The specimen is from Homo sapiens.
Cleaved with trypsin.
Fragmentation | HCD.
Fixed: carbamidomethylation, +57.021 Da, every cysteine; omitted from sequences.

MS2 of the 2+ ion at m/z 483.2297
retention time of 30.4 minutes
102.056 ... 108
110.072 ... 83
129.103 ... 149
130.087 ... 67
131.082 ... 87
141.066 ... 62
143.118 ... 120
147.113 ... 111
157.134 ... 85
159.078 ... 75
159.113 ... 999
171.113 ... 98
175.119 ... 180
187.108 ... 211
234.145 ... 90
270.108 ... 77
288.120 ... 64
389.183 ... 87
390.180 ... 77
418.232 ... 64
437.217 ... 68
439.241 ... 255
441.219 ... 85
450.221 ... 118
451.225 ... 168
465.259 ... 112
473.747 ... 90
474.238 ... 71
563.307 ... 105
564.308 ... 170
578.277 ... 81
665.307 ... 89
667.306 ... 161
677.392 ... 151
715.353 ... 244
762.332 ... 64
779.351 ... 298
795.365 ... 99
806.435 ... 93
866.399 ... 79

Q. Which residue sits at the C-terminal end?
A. K = lysine.

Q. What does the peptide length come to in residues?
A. It contains 8 residues.

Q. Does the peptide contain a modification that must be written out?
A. Yes. To be listed: oxidation on M7.

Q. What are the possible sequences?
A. SVNSHFM[+15.9949]K (prob. 0.99)

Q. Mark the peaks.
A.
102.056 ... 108 ?
110.072 ... 83 imm. H
129.103 ... 149 y1-H2O
130.087 ... 67 y1-NH3
131.082 ... 87 ?
141.066 ... 62 ?
143.118 ... 120 ?
147.113 ... 111 y1
157.134 ... 85 ?
159.078 ... 75 ?
159.113 ... 999 a2
171.113 ... 98 ?
175.119 ... 180 ?
187.108 ... 211 b2
234.145 ... 90 ?
270.108 ... 77 ?
288.120 ... 64 ?
389.183 ... 87 ?
390.180 ... 77 y6++
418.232 ... 64 ?
437.217 ... 68 ?
439.241 ... 255 ?
441.219 ... 85 y3
450.221 ... 118 ?
451.225 ... 168 ?
465.259 ... 112 ?
473.747 ... 90 ?
474.238 ... 71 ?
563.307 ... 105 ?
564.308 ... 170 ?
578.277 ... 81 y4
665.307 ... 89 y5
667.306 ... 161 ?
677.392 ... 151 ?
715.353 ... 244 y6-CH4SO
762.332 ... 64 y6-NH3
779.351 ... 298 y6
795.365 ... 99 ?
806.435 ... 93 ?
866.399 ... 79 ?